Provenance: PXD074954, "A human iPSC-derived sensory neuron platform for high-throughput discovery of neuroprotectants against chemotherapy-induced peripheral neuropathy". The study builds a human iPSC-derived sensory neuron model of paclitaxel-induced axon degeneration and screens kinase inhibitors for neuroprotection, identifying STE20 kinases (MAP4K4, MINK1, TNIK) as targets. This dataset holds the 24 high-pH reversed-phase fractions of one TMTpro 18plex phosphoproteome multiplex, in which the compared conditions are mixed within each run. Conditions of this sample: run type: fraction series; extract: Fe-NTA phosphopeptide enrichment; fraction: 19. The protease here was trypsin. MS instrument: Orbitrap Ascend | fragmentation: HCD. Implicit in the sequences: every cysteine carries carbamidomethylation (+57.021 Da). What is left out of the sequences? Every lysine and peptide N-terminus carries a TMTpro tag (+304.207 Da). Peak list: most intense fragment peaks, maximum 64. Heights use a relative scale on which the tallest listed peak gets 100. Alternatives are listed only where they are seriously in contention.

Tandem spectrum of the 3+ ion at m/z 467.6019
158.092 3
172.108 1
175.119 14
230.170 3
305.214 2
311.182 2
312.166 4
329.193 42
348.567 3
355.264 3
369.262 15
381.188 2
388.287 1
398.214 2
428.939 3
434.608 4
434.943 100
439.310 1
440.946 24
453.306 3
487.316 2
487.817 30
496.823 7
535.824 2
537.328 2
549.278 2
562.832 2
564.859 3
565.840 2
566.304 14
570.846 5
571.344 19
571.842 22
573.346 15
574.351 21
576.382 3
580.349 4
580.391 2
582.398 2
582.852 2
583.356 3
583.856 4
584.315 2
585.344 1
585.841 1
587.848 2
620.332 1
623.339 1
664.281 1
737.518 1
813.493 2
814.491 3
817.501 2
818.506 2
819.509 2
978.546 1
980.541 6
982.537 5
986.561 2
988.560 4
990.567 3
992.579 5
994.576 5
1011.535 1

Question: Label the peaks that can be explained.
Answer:
158.092	y1-NH3
175.119	y1
305.214	intact tag
311.182	y3-H2O
312.166	y3-NH3
329.193	y3
369.262	b1²⁺
398.214	y4-H3PO4
434.943	p-H3PO4³⁺
453.306	b3²⁺
487.817	b4-H3PO4²⁺
564.859	b6-H3PO4²⁺
566.304	y6-H3PO4
664.281	y6
737.518	b1

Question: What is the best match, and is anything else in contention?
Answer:
  KPAS[Phospho]PGR | strong

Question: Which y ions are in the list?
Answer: y1, y3 and y6.

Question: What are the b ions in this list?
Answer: b1 and b3.

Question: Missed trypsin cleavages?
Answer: The peptide contains none.